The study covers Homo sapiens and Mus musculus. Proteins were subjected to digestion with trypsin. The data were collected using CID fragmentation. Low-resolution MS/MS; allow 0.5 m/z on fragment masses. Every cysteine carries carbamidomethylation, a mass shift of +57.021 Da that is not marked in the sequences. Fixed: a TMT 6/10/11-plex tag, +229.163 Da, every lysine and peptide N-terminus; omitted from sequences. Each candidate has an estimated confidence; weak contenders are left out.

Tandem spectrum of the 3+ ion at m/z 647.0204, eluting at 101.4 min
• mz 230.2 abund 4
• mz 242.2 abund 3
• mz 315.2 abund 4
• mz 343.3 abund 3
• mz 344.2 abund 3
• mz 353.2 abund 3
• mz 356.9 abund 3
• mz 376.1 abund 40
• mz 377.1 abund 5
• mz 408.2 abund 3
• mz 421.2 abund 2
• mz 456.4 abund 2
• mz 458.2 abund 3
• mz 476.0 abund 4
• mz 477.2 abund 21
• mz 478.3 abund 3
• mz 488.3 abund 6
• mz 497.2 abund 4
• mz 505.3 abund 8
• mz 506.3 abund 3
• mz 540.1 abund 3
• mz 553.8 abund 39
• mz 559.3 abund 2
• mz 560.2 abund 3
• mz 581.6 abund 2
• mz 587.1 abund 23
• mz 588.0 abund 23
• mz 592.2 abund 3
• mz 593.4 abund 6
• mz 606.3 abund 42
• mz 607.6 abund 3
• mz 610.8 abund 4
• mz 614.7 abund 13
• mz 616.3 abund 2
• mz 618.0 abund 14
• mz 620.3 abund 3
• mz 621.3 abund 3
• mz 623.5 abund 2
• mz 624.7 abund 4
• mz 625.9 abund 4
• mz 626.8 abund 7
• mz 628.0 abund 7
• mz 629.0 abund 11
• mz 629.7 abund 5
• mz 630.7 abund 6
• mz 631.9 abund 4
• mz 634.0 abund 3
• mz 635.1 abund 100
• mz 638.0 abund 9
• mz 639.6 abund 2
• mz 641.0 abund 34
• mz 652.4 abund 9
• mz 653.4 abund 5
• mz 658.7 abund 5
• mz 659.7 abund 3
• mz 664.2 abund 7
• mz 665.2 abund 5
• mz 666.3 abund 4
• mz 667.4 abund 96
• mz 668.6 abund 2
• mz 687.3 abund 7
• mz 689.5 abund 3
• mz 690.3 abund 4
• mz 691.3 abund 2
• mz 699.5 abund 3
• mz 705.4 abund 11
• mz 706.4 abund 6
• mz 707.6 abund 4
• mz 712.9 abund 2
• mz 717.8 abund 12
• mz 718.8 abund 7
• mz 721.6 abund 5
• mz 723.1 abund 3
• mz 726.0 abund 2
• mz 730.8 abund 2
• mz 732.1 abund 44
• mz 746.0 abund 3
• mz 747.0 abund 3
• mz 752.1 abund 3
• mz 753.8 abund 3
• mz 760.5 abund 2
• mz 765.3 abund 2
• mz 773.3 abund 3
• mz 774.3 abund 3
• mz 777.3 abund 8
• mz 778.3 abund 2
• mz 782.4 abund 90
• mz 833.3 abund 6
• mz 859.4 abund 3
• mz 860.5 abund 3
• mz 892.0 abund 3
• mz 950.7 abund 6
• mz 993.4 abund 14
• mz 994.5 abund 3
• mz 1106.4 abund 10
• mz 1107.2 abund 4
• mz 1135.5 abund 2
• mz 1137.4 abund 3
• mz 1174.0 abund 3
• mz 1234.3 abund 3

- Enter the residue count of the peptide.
  Its length is 13 residues.

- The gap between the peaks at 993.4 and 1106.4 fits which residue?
  gap=113.0; residue=leucine or isoleucine (L/I); residue mass=113.1

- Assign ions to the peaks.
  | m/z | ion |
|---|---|
| 376.1 | y1 +K |
| 477.2 | y2 +T |
| 606.3 | y3 +E |
| 705.4 | y4 +V |
| 777.3 | b5 |
| 993.4 | b7 +SE |
| 1106.4 | b8 +I |
| 553.8 | b8++ |
| 618.0 | b9++ +Q |
| 667.4 | b10++ +V |
| 732.1 | b11++ +E |
| 782.4 | b12++ +T |
| 641.0 | precursor-H2O+++ |
| 377.1 | y1 M+1 |
| 478.3 | y2 M+1 |
| 706.4 | y4 M+1 |
| 778.3 | b5 M+1 |
| 994.5 | b7 M+1 |
| 1107.2 | b8 M+1 |

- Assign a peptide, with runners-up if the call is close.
  METSVSEIQVETK (0.99)

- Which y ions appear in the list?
  y1, y2, y3 and y4.